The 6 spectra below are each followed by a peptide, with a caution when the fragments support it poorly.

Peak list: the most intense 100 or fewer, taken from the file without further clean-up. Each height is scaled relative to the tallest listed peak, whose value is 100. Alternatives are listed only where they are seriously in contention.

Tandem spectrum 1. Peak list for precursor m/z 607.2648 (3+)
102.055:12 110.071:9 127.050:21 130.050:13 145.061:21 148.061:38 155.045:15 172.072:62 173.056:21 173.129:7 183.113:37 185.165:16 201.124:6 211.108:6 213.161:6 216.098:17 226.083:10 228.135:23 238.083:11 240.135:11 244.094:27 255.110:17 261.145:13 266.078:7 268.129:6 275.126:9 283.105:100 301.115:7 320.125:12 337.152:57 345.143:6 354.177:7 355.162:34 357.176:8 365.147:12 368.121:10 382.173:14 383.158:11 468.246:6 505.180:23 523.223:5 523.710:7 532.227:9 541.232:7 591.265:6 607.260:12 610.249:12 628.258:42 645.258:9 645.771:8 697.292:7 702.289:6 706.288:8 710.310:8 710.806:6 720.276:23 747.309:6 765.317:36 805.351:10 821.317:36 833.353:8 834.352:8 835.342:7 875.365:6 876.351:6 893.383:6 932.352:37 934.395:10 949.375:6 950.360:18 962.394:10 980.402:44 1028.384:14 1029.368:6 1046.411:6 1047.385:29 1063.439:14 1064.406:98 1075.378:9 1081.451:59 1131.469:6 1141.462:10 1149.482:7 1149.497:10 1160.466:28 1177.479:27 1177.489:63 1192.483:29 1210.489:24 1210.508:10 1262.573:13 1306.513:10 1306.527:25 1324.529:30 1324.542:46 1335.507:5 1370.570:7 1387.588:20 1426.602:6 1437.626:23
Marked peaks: 102.055 is immonium E | 110.071 is immonium H | 130.050 is y1-H2O | 145.061 is a2 | 148.061 is y1 | 155.045 is b2-H2O | 173.056 is b2 | 261.145 is y2 | 266.078 is b3-H2O | 268.129 is internal-GQ(-17.03)V | 345.143 is internal-NET | 355.162 is a4 | 357.176 is internal-INE | 365.147 is b4-H2O | 368.121 is internal-HDD | 383.158 is b4 | 505.180 is internal-HHDD | 532.227 is y9-H2O++ | 541.232 is y9++ | 607.260 is precursor+++ | 610.249 is y5-H2O | 628.258 is y5 | 710.310 is y12-H2O++ | 710.806 is y12-H2O++ iso1 | 747.309 is y6-H2O | 765.317 is y6 | 875.365 is y7-H2O | 876.351 is y7-NH3 | 893.383 is y7 | 962.394 is y8-H2O | 980.402 is y8 | 1063.439 is y9-H2O | 1081.451 is y9 | 1192.483 is y10-H2O | 1210.489 is y10 | 1306.527 is y11-H2O | 1324.542 is y11 | 1426.602 is b13-H2O | 1437.626 is y12
What it could be:
  DGQ(-17.03)VINETSQHHDDLE [uncertain, 45%]
  DGQVIN(-17.03)ETSQHHDDLE [outside chance, 10%]
The doubt is over which residue is modified.

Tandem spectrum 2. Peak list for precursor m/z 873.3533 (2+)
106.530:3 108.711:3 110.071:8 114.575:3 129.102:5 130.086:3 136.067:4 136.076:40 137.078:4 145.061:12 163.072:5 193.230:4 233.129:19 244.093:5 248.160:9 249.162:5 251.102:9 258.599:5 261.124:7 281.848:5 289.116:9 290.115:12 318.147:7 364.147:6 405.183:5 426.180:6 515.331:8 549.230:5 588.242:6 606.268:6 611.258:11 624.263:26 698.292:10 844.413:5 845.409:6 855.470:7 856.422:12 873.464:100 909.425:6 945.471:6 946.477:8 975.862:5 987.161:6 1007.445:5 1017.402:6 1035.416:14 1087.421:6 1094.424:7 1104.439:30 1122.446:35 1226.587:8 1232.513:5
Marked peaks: 110.071 is immonium H | 136.076 is immonium Y | 137.078 is immonium Y iso1 | 145.061 is y2-H2O | 163.072 is y2 | 233.129 is internal-PY-CO | 251.102 is internal-SY | 261.124 is internal-PY | 289.116 is y4-H2O | 318.147 is internal-PYG | 364.147 is y5 | 426.180 is b5 | 549.230 is internal-PYGSGS | 611.258 is b7 | 624.263 is y7 | 698.292 is b8 | 1017.402 is b11-H2O | 1035.416 is b11 | 1104.439 is b12-H2O | 1122.446 is b12
What it could be:
  HGSGSGQSSSYSPYGSGSG [probable, 90%]
Theoretical neutral mass: 1744.6925 Da
Protein match: Hornerin (HRNR, Q86YZ3)
Order taken from the database: H1-S5, G6-Q7, S9-Y11, P13-Y14, G15-G17, S18-G19

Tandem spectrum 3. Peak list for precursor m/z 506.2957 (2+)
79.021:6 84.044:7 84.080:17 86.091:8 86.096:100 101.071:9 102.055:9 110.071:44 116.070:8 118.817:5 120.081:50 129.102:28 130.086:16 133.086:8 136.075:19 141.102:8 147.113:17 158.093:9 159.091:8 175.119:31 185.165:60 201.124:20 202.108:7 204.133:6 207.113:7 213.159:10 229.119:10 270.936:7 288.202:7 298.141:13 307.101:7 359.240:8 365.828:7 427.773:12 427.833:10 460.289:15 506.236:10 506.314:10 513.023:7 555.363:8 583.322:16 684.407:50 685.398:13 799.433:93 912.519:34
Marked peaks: 86.096 is immonium L/I | 158.093 is y1-NH3 | 175.119 is y1 | 185.165 is a2 | 201.124 is internal-LD-CO | 213.159 is b2 | 229.119 is internal-LD | 359.240 is y3 | 460.289 is y4 | 555.363 is y5-H2O | 684.407 is y6 | 799.433 is y7 | 912.519 is y8
What it could be:
  VLDE(-18.01)LTLAR [uncertain, 60%]
  VLDELT(-18.01)LAR [outside chance, 10%]
The doubt is over which residue is modified.

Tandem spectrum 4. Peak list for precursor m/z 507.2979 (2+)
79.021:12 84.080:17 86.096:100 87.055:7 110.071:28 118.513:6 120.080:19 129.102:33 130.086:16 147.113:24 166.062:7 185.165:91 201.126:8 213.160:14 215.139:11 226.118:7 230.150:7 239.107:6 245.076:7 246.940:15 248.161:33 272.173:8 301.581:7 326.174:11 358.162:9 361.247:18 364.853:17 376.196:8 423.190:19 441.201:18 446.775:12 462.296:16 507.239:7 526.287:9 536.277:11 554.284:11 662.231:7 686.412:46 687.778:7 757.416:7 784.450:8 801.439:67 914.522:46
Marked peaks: 84.080 is immonium K-NH3 | 86.096 is immonium L/I | 129.102 is y1-H2O | 130.086 is y1-NH3 | 147.113 is y1 | 185.165 is a2 | 213.160 is b2 | 215.139 is internal-LT | 230.150 is y2-H2O | 248.161 is y2 | 326.174 is internal-E(-18.01)LT | 361.247 is y3 | 441.201 is internal-DE(-18.01)LT | 462.296 is y4 | 686.412 is y6 | 801.439 is y7 | 914.522 is y8
What it could be:
  VLDE(-18.01)LTLTK [favoured, 75%]
  VLD(-18.01)ELTLTK [outside chance, 5%]
The doubt is over which residue is modified.
Protein match: Keratin, type I cytoskeletal 10 (KRT10, P13645)

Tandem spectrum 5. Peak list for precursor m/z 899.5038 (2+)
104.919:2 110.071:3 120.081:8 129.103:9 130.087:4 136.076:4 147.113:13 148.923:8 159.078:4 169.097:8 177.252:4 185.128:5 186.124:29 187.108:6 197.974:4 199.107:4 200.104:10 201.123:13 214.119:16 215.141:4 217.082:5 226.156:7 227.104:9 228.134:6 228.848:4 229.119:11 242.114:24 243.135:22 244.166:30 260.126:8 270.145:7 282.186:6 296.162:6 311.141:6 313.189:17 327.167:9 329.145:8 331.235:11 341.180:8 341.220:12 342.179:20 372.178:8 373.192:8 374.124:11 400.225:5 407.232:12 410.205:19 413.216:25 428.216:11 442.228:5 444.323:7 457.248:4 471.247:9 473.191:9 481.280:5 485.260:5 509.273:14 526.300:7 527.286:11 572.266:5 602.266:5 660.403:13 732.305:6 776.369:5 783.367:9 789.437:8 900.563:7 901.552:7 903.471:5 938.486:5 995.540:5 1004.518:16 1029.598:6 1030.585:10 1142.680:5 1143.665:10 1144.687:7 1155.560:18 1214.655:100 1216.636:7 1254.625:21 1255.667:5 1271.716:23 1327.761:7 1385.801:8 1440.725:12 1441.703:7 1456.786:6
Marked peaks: 129.103 is y1-H2O | 130.087 is y1-NH3 | 147.113 is y1 | 186.124 is a2 | 214.119 is b2 | 313.189 is internal-QAL | 331.235 is y3 | 342.179 is b3 | 372.178 is internal-EIE | 413.216 is b4 | 444.323 is y4 | 485.260 is internal-LEIE | 509.273 is b5-NH3 | 526.300 is b5 | 660.403 is y6 | 901.552 is y8 | 1030.585 is y9 | 1143.665 is y10 | 1255.667 is y11-NH3 | 1385.801 is y12
What it could be:
  NVQALEIELQSQ(+0.98)LALK [probable, 90%]
Theoretical neutral mass: 1796.9884 Da
Protein match: Keratin, type I cytoskeletal 10 (KRT10, P13645)
Order taken from the database: N1-V2, L9-Q10, S11-Q12, A14-L15

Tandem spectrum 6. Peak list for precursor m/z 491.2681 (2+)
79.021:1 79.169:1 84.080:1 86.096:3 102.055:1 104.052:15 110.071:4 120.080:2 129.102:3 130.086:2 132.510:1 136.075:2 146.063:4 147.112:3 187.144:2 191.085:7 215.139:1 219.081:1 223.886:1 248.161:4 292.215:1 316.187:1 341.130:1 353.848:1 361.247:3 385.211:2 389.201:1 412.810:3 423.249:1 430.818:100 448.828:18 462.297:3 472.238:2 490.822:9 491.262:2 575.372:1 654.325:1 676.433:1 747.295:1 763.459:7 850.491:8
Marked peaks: 84.080 is immonium K-NH3 | 86.096 is immonium L/I | 104.052 is immonium M | 129.102 is y1-H2O | 130.086 is y1-NH3 | 147.112 is y1 | 191.085 is a2 | 219.081 is b2 | 248.161 is y2 | 316.187 is internal-TLT | 361.247 is y3 | 462.297 is y4 | 575.372 is y5 | 676.433 is y6 | 763.459 is y7 | 850.491 is y8
What it could be:
  MSSTLTLTK [secure, 99%]
Theoretical neutral mass: 980.5212 Da
Order taken from the database: none

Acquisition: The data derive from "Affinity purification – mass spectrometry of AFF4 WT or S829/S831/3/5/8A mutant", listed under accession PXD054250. Source species: Homo sapiens. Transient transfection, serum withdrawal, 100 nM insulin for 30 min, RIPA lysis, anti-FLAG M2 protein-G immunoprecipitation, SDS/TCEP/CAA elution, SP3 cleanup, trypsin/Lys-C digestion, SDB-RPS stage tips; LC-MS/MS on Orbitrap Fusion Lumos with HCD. Protein digestion was performed with trypsin. Which instrument? Orbitrap Fusion Lumos. These are deconvoluted peaks, so an ion of higher charge, the precursor included, can appear at its 1+ m/z.